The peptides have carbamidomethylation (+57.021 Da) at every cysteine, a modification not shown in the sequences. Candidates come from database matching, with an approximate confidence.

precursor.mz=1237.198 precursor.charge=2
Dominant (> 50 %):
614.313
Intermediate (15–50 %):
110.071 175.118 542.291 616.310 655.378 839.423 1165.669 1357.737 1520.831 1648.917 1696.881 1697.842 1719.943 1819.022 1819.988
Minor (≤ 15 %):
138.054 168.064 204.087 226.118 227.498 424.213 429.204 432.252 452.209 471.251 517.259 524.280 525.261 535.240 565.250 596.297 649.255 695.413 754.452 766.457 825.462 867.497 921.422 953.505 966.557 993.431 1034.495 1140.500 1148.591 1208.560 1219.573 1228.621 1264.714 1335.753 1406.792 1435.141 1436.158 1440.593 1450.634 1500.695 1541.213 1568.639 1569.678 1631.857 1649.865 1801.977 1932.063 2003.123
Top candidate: ITQQAIVAQNAAVQAVTAHANILK (confidence 99%)
Elemental formula: C108H185N33O33
Intensity explained: 42%
Backbone bonds with an ion: 14 of 23
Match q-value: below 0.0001
Protein: MICOS complex subunit MIC60 (IMMT, F1MXX0)
Location: 223-246
Taxon: Bos taurus
Peak assignments: 695.413 = y(6) | 766.457 = y(7) | 867.497 = y(8) | 966.557 = y(9) | 1165.669 = y(11) | 1264.714 = y(12) | 1335.753 = y(13) | 1406.792 = y(14) | 1520.831 = y(15) | 1648.917 = y(16) | 1719.943 = y(17) | 1819.022 = y(18) | 1932.063 = y(19) | 2003.123 = y(20) | 471.251 = b(4) | 542.291 = b(5) | 655.378 = b(6) | 754.452 = b(7) | 825.462 = b(8) | 1631.857 = y(16)-NH3 | 1801.977 = y(18)-NH3 | 524.280 = b(5)-H2O | 525.261 = b(5)-NH3 | 429.204 = int TQQA | 110.071 = H immonium

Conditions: Material from Bos taurus was analysed. Sample conditions: strain: Holstein; material: rumen epithelium. Protease for the digest: trypsin. Acquired on Q Exactive HF with HCD.